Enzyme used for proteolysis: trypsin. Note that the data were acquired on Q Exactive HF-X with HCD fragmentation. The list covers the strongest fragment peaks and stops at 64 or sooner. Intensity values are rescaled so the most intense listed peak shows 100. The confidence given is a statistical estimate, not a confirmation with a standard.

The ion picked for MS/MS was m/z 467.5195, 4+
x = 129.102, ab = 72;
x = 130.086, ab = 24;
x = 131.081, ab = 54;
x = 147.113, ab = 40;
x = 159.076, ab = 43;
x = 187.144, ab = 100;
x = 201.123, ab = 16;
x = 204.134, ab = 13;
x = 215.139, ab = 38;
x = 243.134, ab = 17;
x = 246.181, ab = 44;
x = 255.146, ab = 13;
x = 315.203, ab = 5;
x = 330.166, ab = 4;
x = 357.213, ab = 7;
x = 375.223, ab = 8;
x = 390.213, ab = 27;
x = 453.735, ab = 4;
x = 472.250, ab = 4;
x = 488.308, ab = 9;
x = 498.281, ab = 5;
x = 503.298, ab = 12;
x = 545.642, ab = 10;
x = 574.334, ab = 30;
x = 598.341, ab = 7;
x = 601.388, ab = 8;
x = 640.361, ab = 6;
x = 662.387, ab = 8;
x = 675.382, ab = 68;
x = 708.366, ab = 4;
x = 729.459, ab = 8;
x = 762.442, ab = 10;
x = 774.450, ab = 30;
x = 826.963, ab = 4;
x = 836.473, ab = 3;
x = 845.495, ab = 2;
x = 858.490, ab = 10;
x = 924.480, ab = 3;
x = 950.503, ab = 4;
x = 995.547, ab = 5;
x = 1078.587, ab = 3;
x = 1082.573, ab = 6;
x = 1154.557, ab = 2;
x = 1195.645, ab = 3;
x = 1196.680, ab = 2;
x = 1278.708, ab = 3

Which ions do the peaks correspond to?
147.113 y1, 246.181 y2, 375.223 y3, 488.308 y4, 601.388 y5, 729.459 y6, 858.490 y7, 995.547 y8, 498.281 y8++, 1082.573 y9, 1195.645 y10, 598.341 y10++, 662.387 y11++, 762.442 y13++, 826.963 y14++, 215.139 b2, 129.102 y1-H2O, 130.086 y1-NH3, 357.213 y3-H2O, 187.144 a2, 201.123 int. SL, 243.134 int. LE, 330.166 int. LES

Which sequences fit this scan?
  TLESLKLSHEQLLEVK (high, 99%)

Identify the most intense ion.
The ion observed at m/z 187.144 is a2. It represents the first 2 residues (TL), charge 1+, minus CO.

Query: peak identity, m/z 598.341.
For m/z 598.341, the assignment is y10++: the last 10 residues (LSHEQLLEVK), charge 2+.